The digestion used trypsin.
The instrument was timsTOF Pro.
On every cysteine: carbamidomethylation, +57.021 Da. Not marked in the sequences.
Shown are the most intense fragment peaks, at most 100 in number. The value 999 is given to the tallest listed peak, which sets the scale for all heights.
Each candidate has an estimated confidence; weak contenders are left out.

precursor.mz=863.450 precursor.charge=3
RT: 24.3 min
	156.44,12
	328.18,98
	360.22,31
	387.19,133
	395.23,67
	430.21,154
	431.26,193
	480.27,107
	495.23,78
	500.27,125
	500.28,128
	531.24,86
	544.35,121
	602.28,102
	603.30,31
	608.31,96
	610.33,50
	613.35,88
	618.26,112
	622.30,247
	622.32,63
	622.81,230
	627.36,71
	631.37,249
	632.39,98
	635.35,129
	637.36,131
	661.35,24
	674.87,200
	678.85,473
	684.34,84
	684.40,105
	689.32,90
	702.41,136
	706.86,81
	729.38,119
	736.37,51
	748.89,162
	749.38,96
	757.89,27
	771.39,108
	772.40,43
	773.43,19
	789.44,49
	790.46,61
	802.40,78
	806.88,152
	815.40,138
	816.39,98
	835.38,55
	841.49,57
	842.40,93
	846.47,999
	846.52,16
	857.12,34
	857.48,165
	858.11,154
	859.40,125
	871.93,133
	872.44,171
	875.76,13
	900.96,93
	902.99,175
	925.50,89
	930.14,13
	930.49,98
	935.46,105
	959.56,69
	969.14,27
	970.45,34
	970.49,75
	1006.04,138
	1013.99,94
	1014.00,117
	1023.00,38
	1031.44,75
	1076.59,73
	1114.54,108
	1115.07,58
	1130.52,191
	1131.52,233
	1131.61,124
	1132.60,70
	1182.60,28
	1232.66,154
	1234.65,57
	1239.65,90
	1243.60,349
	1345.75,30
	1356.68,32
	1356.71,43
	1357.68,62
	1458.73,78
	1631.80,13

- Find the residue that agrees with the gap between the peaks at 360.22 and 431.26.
  Gap 71.04: alanine (A), residue mass 71.04.

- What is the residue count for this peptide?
  It has 26 residues.

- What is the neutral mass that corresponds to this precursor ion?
  Mass (neutral) 2587.328 Da, computed as (m/z − 1.00728) × 3.

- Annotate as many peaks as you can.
  360.22 → y(3) +NVK
431.26 → y(4) +A
544.35 → y(5) +I
631.37 → y(6) +S
702.41 → y(7) +A
789.44 → y(8) +S
395.23 → y(8)^2+
846.47 → y(9) +G
959.56 → y(10) +L
480.27 → y(10)^2+
1131.61 → y(12) +GD
1232.66 → y(13) +T
1345.75 → y(14) +I
618.26 → b(6)
859.40 → b(8) +IQ
1031.44 → b(10) +GD
1130.52 → b(11) +V
1243.60 → b(12) +I
1356.68 → b(13) +I
684.40 → y(7)-H2O
608.31 → y(13)-NH3^2+
1006.04 → y(21)-NH3^2+
387.19 → internal ITGD
1131.52 → b(11) M+1

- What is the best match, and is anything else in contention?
  LTGCEGIQGDVIITGDLGSASIANVK 0.99